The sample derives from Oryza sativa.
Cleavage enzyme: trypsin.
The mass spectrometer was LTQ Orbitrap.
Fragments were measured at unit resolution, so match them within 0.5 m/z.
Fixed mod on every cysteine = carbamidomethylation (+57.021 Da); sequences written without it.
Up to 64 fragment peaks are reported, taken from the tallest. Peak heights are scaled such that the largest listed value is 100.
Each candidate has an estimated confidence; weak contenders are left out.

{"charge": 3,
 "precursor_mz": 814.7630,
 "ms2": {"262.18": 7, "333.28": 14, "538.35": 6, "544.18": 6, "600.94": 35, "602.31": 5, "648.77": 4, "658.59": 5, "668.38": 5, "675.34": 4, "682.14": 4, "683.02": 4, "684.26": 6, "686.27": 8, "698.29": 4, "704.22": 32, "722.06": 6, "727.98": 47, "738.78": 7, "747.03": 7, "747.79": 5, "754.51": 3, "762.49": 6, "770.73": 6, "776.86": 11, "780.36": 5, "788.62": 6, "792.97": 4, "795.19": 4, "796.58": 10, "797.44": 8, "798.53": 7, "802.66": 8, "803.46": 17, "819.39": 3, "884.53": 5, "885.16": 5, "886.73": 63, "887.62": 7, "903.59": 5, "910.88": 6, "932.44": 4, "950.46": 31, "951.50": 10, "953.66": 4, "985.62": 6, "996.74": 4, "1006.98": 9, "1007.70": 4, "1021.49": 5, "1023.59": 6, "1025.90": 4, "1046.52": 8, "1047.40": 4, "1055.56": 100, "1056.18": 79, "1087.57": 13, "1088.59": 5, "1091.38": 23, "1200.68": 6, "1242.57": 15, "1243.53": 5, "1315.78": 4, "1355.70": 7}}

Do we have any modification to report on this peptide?
The answer is no.

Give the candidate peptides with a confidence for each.
NFAPLKPLFVDLHMGSHSYLR, probability 0.99

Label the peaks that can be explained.
- y18 2+, 1055.56
- y15 2+, 886.73
- y19 3+, 727.98
- y10 2+, 600.94
- y18 3+, 704.22
- y8, 950.46
- y19 2+, 1091.38
- b14-H2O 2+, 803.46
- b11, 1242.57
- b3, 333.28
- y9, 1087.57
- y20 3+, 776.86
- y8 iso1, 951.50
- y17 2+, 1006.98
- y18-H2O 2+, 1046.52
- b13 2+, 747.03
- b12, 1355.70
- b2, 262.18
- y10, 1200.68
- y6, 762.49
- y4, 538.35
- y9 iso1, 1088.59
- b16 2+, 884.53
- b11 iso1, 1243.53
- y11, 1315.78
- y8-H2O, 932.44
- y5, 675.34
- b18 2+, 996.74
- y7, 819.39